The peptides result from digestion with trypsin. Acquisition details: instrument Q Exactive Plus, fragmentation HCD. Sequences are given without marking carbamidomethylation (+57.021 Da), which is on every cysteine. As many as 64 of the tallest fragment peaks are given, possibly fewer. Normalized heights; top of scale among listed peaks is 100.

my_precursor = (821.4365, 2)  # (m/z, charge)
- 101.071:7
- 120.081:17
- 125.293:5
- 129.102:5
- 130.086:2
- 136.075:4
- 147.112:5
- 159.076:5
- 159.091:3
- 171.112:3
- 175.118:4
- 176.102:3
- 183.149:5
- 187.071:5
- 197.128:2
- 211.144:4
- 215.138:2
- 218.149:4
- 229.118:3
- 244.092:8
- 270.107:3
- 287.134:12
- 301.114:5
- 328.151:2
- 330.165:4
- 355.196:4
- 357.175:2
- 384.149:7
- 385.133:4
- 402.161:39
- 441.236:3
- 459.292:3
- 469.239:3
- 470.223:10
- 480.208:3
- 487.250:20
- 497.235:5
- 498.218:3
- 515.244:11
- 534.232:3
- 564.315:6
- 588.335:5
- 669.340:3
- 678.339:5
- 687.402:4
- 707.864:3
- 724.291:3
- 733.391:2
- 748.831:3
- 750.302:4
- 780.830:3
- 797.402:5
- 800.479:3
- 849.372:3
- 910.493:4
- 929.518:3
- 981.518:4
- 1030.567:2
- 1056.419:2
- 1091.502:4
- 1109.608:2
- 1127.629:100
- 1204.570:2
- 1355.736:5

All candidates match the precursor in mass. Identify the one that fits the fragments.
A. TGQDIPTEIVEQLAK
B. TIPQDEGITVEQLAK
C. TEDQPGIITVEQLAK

A: TGQDIPTEIVEQLAK. Count of matched b and y ions: 14 for A, 6 for B and 5 for C.

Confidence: high, 99%
Fragment ions: 147.112 is y1, 218.149 is y2, 459.292 is y4, 588.335 is y5, 687.402 is y6, 800.479 is y7, 1030.567 is y9, 1127.629 is y10, 564.315 is y10^2+, 1355.736 is y12, 159.076 is b2, 287.134 is b3, 402.161 is b4, 515.244 is b5, 129.102 is y1-H2O, 130.086 is y1-NH3, 1109.608 is y10-H2O, 733.391 is y13-H2O^2+, 270.107 is b3-NH3, 384.149 is b4-H2O, 385.133 is b4-NH3, 497.235 is b5-H2O, 498.218 is b5-NH3, 487.250 is a5, 183.149 is internal IP-CO, 211.144 is internal IP, 229.118 is internal DI, 244.092 is internal QD, 301.114 is internal GQD, 328.151 is internal PTE, 357.175 is internal QDI, 441.236 is internal IPTE, 669.340 is internal PTEIVE, 101.071 is immonium Q